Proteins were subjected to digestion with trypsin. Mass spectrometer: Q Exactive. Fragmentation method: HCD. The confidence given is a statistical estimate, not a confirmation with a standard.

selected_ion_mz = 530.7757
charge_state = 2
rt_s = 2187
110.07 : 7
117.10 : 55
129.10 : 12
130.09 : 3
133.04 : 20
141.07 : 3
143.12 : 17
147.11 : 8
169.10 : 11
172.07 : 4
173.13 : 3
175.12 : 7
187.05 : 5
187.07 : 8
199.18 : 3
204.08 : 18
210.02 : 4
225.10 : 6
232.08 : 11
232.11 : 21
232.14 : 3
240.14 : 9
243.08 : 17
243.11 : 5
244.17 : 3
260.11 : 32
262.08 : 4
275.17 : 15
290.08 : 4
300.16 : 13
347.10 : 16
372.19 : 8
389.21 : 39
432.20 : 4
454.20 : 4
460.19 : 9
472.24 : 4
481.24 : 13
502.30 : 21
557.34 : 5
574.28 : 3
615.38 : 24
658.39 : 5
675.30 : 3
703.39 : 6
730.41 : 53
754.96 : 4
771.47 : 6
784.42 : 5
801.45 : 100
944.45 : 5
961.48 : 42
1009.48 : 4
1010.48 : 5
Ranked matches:
1. VC(cam)ADLINGAK (0.99)
Mods: carbamidomethylation on C2
Elemental formula: C44H77N13O15S
Bond coverage: 8 of 9
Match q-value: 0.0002
Neutral mass: 1059.537 Da
Residues the ladder does not order: G8-A9
Peak assignments: 129.10 y1-H2O | 130.09 y1-NH3 | 133.04 imm(C(cam)) | 147.11 y1 | 172.07 internal NG | 187.07 internal AD | 204.08 internal C(cam)A-CO | 232.08 internal C(cam)A | 232.11 a2 | 260.11 b2 | 275.17 y3 | 300.16 internal ADL | 347.10 internal C(cam)AD | 372.19 y4-NH3 | 389.21 y4 | 460.19 internal C(cam)ADL | 472.24 y9-H2O²⁺ | 481.24 y9²⁺ | 502.30 y5 | 615.38 y6 | 730.41 y7 | 784.42 y8-NH3 | 801.45 y8 | 944.45 y9-NH3 | 961.48 y9